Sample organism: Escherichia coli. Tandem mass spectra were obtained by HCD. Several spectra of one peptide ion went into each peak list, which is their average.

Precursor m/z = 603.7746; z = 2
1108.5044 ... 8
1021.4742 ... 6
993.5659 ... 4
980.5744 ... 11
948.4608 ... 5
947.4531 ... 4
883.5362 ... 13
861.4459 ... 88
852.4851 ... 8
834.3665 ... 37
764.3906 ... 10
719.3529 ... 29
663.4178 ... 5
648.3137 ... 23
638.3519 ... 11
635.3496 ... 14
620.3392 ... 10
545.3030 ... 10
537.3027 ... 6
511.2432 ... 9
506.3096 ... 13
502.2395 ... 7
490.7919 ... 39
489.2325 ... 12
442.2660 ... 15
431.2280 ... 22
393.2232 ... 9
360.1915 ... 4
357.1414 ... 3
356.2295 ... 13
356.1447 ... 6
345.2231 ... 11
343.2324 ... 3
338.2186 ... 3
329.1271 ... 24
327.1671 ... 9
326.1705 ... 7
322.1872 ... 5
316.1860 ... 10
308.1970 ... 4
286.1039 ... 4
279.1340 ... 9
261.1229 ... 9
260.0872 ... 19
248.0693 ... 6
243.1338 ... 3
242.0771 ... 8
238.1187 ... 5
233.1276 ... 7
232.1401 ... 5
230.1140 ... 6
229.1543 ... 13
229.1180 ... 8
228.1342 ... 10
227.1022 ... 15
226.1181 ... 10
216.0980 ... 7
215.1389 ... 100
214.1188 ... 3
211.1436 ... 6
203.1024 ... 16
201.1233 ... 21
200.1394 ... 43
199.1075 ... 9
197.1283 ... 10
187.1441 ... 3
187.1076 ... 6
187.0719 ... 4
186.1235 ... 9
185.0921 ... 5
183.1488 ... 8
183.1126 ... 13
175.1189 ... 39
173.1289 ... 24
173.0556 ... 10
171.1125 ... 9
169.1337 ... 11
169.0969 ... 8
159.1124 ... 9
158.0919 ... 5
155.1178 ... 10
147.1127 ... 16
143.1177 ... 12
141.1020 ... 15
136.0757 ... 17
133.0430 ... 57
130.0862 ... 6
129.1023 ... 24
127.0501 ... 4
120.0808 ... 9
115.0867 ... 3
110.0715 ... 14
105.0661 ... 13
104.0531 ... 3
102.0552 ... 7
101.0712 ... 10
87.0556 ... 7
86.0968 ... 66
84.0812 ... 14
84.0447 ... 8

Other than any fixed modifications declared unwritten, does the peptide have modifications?
Modifications to report: none.

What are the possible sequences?
GDSLDACAELGR - 0.99

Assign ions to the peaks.
84.0447  Imm-E-H2O
86.0968  Imm-L/I
102.0552  Imm-E
158.0919  y1-NH3+
173.0556  b2+
175.1189  y1+
232.1401  y2+
242.0771  b3-H2O+
260.0872  b3+
345.2231  y3+
545.3030  y5+
648.3137  y6+
719.3529  y7+
834.3665  y8+
947.4531  y9+
948.4608  y9+ isotope

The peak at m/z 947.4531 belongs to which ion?
The ion observed at m/z 947.4531 is y9+. It represents the last 9 residues (LDACAELGR), charge 1+.